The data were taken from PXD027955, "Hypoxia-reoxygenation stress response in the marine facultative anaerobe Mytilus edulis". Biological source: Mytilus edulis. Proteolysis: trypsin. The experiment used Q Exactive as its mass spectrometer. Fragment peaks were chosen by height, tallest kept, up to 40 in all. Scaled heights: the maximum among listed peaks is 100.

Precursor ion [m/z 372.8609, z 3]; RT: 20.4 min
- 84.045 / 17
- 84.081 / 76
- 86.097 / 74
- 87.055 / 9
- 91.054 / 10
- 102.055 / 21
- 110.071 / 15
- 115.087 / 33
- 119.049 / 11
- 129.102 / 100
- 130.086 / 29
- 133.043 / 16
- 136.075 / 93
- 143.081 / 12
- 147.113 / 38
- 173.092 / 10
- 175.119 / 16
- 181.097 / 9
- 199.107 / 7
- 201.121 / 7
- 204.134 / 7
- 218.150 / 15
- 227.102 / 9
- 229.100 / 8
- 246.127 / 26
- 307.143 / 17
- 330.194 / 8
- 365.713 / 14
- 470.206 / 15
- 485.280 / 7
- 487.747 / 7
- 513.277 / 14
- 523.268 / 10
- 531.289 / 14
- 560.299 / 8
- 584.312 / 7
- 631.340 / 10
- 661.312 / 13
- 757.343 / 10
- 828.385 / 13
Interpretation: AAEDLRNEAK
Probability: 99%
Also possible: none in contention
Elemental formula: C45H77N15O18 | Monoisotopic mass: 1115.5571 Da | Mass error: +3.4 ppm | Cleavages seen: 5 of 9 | Source protein: Uncharacterized protein (MEDL_13136, A0A8S3QTW6) | Residues: 704-713 | Organism: Mytilus edulis
Fragment annotation:
147.113: y(1)
218.150: y(2)
365.713: y(6)^2
487.747: y(8)^2
523.268: y(9)^2
143.081: b(2)
129.102: y(1)-H2O
130.086: y(1)-NH3
201.121: y(2)-NH3
115.087: a(2)
513.277: internal LRNE
84.045: Imm-E-H2O
84.081: Imm-K-NH3
86.097: Imm-L/I
87.055: Imm-N
102.055: Imm-E